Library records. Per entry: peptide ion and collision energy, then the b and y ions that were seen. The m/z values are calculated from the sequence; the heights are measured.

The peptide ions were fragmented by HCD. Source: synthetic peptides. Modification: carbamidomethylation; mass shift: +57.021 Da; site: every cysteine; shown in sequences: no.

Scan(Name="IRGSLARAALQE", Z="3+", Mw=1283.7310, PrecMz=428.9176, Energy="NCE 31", mz_values=np.array([148.060, 270.192, 377.738, 413.256, 414.246, 448.775, 505.317, 527.330, 569.346]), intensity_values=np.array([260, 20, 60, 50, 10, 579, 999, 10, 410]), label=["y1", "b2", "b7^2+", "b8^2+", "b4", "b9^2+", "b10^2+", "b5", "b11^2+"])

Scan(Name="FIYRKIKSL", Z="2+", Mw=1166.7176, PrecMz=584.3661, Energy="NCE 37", mz_values=np.array([132.102, 219.134, 261.160, 347.229, 411.255, 454.290, 475.303, 510.832, 580.324, 708.419, 744.509, 821.503, 907.572, 949.598, 1020.656]), intensity_values=np.array([290, 380, 240, 250, 100, 100, 400, 50, 180, 999, 80, 559, 779, 559, 150]), label=["y1", "y2", "b2", "y3", "b6^2+", "y7^2+", "b7^2+", "y8^2+", "b4", "b5", "y6", "b6", "y7", "b7", "y8"])

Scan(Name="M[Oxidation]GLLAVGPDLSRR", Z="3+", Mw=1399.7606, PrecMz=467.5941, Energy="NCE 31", mz_values=np.array([175.119, 205.064, 266.172, 318.148, 372.212, 400.722, 450.257, 485.775, 531.336, 542.317, 598.859, 627.370, 646.363, 743.416, 800.437]), intensity_values=np.array([130, 160, 140, 220, 50, 260, 360, 649, 60, 999, 180, 270, 10, 20, 30]), label=["y1", "b2", "y4^2+", "b3", "y6^2+", "y7^2+", "y8^2+", "y9^2+", "y4", "y10^2+", "y11^2+", "y12^2+", "y5", "y6", "y7"])

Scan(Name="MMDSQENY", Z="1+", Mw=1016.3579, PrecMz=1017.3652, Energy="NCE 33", mz_values=np.array([182.081, 263.088, 296.124, 378.115, 465.147, 593.206, 722.248]), intensity_values=np.array([140, 699, 190, 999, 420, 310, 270]), label=["y1", "b2", "y2", "b3", "b4", "b5", "b6"])

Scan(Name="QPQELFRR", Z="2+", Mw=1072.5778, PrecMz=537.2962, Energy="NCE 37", mz_values=np.array([175.119, 226.119, 296.190, 331.220, 354.177, 360.711, 424.741, 450.240, 473.267, 478.288, 591.373, 720.415, 848.474, 899.473]), intensity_values=np.array([999, 100, 160, 40, 30, 70, 100, 240, 410, 30, 90, 70, 120, 110]), label=["y1", "b2", "y4^2+", "y2", "b3", "y5^2+", "y6^2+", "b7^2+", "y7^2+", "y3", "y4", "y5", "y6", "b7"])